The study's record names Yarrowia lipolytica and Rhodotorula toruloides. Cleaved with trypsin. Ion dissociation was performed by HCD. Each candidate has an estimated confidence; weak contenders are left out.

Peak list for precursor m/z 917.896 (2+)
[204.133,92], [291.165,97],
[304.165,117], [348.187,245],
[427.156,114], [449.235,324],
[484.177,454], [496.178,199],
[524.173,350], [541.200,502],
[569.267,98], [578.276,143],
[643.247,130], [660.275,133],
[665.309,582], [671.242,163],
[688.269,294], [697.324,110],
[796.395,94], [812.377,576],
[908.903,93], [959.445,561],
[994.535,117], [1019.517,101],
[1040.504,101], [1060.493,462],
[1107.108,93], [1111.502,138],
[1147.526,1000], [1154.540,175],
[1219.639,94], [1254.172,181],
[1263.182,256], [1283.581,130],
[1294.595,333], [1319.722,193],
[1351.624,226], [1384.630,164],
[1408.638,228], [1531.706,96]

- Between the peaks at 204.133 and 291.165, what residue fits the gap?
  The residue mass of serine (S) is 87.032, which matches the gap of 87.032.

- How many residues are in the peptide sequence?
  A total of 18 residues.

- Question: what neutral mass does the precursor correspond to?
  By the relation M = (m/z − 1.00728) × 2, M is 1833.777 Da.

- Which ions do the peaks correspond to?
  204.133 (y2), 291.165 (y3), 348.187 (y4), 449.235 (y5), 578.276 (y6), 665.309 (y7), 812.377 (y8), 959.445 (y9), 1060.493 (y10), 1147.526 (y11), 1294.595 (y12), 1351.624 (y13), 1408.638 (y14), 427.156 (b4), 484.177 (b5), 541.200 (b6), 688.269 (b7), 524.173 (b6-NH3), 671.242 (b7-NH3), 660.275 (a7)

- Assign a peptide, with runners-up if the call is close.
  [Gln->pyro-Glu]-QNSNGGFSTFFSETGSGK
Confidence: 0.99
Probable second peptide in the scan: GFVFTENGWVQSYGSR [z=2] - 304.165 (b3), 569.267 (y5), 697.324 (y6), 796.395 (y7)